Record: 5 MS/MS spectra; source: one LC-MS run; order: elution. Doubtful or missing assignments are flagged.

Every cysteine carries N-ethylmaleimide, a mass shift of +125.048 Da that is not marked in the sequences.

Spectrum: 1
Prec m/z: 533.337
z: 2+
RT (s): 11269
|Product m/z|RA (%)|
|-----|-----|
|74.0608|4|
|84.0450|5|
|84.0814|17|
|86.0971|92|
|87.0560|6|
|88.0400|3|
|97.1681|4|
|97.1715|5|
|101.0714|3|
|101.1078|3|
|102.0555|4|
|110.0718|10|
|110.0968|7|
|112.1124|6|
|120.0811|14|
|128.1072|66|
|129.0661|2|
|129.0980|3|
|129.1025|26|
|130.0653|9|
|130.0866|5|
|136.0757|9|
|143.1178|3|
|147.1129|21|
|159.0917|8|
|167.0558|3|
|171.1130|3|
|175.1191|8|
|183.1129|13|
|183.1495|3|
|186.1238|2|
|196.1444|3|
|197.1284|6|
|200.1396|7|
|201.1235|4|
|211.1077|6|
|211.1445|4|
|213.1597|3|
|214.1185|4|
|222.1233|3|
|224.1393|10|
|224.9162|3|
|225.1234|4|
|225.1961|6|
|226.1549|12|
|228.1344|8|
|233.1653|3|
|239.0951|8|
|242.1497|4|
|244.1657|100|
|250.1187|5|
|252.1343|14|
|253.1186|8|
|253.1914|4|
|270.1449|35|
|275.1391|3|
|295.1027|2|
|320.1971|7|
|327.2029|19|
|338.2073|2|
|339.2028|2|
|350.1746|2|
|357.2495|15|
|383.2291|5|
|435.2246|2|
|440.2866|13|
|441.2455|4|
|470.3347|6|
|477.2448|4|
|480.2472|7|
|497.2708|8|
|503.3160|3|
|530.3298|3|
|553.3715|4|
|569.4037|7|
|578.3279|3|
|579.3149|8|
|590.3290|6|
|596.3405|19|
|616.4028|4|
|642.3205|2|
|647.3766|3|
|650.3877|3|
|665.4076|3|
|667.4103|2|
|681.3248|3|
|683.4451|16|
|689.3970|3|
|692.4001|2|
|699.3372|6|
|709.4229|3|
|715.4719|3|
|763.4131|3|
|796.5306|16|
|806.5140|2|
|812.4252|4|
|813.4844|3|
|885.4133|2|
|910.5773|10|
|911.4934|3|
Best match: (+42.01)-LNLNVIIPK (prob. 0.80)
Neutral mass: 1064.659 Da
Annotation:
  84.0814 immonium K-NH3
  86.0971 immonium L/I
  87.0560 immonium N
  101.1078 immonium K
  128.1072 a1
  129.1025 y1-H2O
  130.0866 y1-NH3
  147.1129 y1
  183.1495 internal IP-CO
  186.1238 internal NV-CO
  200.1396 internal NL-CO
  211.1445 internal IP
  213.1597 internal VI
  214.1185 internal NV
  226.1549 y2-H2O
  228.1344 internal NL
  242.1497 a2
  244.1657 y2
  252.1343 b2-H2O
  253.1186 b2-NH3
  270.1449 b2
  327.2029 internal LNV
  357.2495 y3
  383.2291 b3
  440.2866 internal LNVI
  441.2455 internal NLNV
  470.3347 y4
  480.2472 b4-NH3
  497.2708 b4
  569.4037 y5
  578.3279 b5-H2O
  579.3149 b5-NH3
  596.3405 b5
  683.4451 y6
  692.4001 b6-NH3
  709.4229 b6
  796.5306 y7
  910.5773 y8

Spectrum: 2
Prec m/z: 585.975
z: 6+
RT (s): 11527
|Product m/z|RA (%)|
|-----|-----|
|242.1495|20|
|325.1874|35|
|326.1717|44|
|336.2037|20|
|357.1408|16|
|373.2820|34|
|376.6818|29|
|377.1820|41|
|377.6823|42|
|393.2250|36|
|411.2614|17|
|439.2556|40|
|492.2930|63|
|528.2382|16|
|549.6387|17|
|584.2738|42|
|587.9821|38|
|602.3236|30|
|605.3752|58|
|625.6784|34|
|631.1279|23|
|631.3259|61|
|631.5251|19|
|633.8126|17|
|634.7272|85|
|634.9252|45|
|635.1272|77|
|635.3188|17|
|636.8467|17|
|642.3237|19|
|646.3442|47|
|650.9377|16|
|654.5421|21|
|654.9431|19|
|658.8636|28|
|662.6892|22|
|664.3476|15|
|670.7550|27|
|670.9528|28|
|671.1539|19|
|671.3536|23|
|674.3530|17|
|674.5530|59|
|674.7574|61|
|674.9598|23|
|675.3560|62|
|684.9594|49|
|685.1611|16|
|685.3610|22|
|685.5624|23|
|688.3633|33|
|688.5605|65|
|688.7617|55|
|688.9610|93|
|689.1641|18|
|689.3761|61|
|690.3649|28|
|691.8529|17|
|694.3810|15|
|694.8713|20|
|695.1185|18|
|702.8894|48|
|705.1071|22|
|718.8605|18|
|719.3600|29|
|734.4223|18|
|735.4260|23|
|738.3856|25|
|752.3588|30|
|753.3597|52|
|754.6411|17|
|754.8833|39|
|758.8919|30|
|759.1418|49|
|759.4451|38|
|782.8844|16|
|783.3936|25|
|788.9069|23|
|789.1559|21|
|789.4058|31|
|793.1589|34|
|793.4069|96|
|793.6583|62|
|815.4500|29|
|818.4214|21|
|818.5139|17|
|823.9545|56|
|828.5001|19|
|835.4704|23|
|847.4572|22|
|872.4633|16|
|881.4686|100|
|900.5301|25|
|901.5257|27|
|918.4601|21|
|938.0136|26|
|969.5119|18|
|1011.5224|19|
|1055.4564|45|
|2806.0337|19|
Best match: AAVVHGAELRDVSSDQLDEILRYHTEIVFAR picked at isotope +1 (prob. 0.90)
Monoisotopic mass: 3508.8063 Da
Bond coverage: 13 of 30
Neutral mass: 3509.806 Da (M+1 peak)
Annotation:
  242.1495 b3
  336.2037 internal VVH
  393.2250 y3
  492.2930 y4
  549.6387 y13^3
  587.9821 y14^3
  605.3752 y5
  625.6784 y15^3
  646.3442 y10^2
  688.3633 b14-NH3^2
  694.3810 y11-NH3^2
  702.8894 y11^2
  734.4223 y6
  735.4260 y6+i
  759.4451 y12^2
  815.4500 y13-NH3^2
  818.4214 b16^2
  823.9545 y13^2
  835.4704 y7
  872.4633 y14-H2O^2
  881.4686 y14^2
  938.0136 y15^2
  1011.5224 y26^3

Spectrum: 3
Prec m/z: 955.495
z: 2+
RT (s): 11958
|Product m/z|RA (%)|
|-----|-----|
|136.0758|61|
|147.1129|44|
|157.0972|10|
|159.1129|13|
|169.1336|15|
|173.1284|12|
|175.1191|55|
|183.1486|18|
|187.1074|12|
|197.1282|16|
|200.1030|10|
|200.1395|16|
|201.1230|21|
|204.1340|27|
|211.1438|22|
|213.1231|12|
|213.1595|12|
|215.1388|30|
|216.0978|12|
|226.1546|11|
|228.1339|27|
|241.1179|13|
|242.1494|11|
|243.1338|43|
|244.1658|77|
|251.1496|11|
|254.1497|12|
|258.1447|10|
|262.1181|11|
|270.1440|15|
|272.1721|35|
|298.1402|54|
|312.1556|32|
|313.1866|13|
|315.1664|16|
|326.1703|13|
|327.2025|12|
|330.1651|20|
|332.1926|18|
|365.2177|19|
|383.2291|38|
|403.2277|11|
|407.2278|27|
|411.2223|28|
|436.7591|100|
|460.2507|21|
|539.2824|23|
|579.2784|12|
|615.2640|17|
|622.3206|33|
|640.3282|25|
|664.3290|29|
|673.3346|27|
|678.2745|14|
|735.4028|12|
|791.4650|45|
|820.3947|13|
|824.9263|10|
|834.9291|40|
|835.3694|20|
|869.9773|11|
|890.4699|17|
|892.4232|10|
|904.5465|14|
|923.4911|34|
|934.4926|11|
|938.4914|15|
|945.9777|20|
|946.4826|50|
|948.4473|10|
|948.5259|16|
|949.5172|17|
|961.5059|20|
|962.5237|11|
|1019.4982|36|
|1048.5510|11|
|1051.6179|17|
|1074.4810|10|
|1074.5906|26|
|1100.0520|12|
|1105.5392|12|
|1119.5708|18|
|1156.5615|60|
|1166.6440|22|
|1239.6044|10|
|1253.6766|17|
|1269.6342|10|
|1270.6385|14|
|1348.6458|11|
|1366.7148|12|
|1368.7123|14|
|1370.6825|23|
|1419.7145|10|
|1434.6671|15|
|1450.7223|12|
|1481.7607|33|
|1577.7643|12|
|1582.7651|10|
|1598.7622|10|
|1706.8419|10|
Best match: LESVNNSN(+0.98)FIGTILYPK (prob. 0.98)
Monoisotopic mass: 1908.9833 Da
Bond coverage: 11 of 16
Neutral mass: 1908.975 Da
Annotation:
  136.0758 immonium Y
  147.1129 y1
  215.1388 a2
  226.1546 y2-H2O
  243.1338 b2
  244.1658 y2
  312.1556 b3-H2O
  330.1651 b3
  407.2278 y3
  411.2223 b4-H2O
  791.4650 y7
  904.5465 y8
  1051.6179 y9
  1166.6440 y10
  1253.6766 y11
  1481.7607 y13

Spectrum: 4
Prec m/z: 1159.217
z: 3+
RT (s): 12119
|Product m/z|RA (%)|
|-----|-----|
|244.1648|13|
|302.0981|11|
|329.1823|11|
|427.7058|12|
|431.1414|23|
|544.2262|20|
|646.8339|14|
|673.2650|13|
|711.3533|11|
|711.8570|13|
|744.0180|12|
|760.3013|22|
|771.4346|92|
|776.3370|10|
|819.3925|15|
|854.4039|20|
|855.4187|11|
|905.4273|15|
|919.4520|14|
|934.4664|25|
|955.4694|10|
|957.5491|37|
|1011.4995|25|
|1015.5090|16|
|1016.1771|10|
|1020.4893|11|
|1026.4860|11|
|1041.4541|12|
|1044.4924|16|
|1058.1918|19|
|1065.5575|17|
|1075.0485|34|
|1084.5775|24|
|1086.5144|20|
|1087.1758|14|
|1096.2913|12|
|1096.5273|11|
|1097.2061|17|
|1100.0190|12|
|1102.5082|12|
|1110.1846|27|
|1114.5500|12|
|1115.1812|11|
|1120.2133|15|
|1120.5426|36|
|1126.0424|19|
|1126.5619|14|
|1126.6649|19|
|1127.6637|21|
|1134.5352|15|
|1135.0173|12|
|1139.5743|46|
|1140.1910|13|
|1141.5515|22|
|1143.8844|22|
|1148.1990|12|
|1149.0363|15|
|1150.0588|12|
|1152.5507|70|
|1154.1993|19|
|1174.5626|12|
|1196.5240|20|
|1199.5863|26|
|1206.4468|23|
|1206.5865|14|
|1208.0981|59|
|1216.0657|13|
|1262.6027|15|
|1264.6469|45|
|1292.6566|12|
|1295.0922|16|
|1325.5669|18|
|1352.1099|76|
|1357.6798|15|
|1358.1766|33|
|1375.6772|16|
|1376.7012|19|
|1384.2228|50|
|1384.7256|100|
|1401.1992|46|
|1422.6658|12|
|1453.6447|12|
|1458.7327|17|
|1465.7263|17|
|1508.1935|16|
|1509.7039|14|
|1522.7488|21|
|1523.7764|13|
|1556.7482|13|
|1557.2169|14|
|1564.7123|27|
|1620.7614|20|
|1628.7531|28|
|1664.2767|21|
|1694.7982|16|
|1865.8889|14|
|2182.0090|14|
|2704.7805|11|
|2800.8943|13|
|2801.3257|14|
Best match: DADELESWIHEKLQAASEESYRDPTNLQAK picked at isotope +2 (prob. 0.99)
Monoisotopic mass: 3472.6383 Da
Bond coverage: 22 of 29
Neutral mass: 3474.629 Da (M+2 peak)
Annotation:
  302.0981 b3
  329.1823 y3-NH3
  431.1414 b4
  544.2262 b5
  646.8339 y11^2
  673.2650 b6
  711.3533 y12^2
  711.8570 y12^2+i
  760.3013 b7
  771.4346 y7
  819.3925 y14^2
  1041.4541 b9-H2O
  1058.1918 y27^3
  1075.0485 y19^2
  1096.5273 y28^3
  1120.2133 y29^3
  1120.5426 y29^3+i
  1135.0173 b20^2
  1139.5743 y20^2
  1152.5507 p-H2O^3
  1196.5240 b10
  1199.5863 y21-NH3^2
  1208.0981 y21^2
  1264.6469 y22^2
  1292.6566 y11
  1325.5669 b11
  1352.1099 b23^2
  1357.6798 y23^2
  1358.1766 y23^2+i
  1401.1992 y24^2
  1453.6447 b12
  1465.7263 y25^2
  1508.1935 b26^2
  1564.7123 b27^2
  1620.7614 y14-NH3
  1628.7531 b28^2
  1664.2767 b29^2
  1694.7982 b14
  2182.0090 b19

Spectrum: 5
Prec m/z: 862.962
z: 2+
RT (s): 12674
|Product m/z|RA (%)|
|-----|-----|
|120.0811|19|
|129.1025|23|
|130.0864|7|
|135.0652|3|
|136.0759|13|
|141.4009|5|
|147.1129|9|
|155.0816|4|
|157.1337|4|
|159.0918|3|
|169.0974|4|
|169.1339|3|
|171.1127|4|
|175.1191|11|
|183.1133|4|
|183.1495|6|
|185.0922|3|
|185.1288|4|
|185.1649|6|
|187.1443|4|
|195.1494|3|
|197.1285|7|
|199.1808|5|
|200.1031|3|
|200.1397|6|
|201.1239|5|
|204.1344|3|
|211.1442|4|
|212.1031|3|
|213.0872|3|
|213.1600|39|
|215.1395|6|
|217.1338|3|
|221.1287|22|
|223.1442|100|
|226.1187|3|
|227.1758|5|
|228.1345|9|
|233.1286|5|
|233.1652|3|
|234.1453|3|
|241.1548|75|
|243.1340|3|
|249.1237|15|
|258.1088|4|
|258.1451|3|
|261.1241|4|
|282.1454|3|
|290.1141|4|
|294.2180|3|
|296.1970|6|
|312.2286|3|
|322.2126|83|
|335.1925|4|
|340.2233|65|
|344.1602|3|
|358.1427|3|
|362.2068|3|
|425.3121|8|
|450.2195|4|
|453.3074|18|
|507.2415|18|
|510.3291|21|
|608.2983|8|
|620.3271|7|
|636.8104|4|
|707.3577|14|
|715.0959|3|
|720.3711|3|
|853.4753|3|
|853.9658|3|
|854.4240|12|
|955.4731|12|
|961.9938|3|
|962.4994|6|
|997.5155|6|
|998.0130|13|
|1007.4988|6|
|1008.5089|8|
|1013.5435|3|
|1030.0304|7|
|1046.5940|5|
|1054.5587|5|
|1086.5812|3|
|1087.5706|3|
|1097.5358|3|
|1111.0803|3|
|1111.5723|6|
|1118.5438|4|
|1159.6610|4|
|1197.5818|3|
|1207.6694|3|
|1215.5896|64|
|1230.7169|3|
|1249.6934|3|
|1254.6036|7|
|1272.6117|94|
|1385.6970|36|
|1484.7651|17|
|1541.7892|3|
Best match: (+26.02)-ITVLGPYTFSIGDTSK (prob. 0.85)
Monoisotopic mass: 1723.9033 Da
Bond coverage: 14 of 15
Neutral mass: 1723.909 Da
Annotation:
  120.0811 immonium F
  129.1025 y1-H2O
  130.0864 y1-NH3
  136.0759 immonium Y
  147.1129 y1
  155.0816 internal GP
  171.1127 internal LG
  183.1133 internal TV-H2O
  201.1239 internal TV
  213.1600 a2
  221.1287 internal TF-CO
  223.1442 b2-H2O
  233.1286 internal PY-CO
  234.1453 y2
  241.1548 b2
  249.1237 internal TF
  258.1451 internal SIG
  261.1241 internal PY
  312.2286 a3
  322.2126 b3-H2O
  335.1925 y3
  340.2233 b3
  425.3121 a4
  450.2195 y4
  453.3074 b4
  507.2415 y5
  510.3291 b5
  608.2983 y11^2
  620.3271 y6
  636.8104 y12^2
  707.3577 y7
  853.4753 b8-H2O
  854.4240 y8
  955.4731 y9
  1118.5438 y10
  1197.5818 y11-H2O
  1215.5896 y11
  1254.6036 y12-H2O
  1272.6117 y12
  1385.6970 y13
  1484.7651 y14

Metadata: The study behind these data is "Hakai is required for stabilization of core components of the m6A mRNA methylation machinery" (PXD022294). The sample was obtained from Drosophila melanogaster. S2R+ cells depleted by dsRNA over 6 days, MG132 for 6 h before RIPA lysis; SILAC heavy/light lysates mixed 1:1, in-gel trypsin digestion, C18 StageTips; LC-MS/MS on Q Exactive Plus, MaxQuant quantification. Sample details: strain: S2R+; material: cells; genotype: control knockdown (lacZ dsRNA). Protein cleavage by trypsin. Measured on Q Exactive Plus (HCD).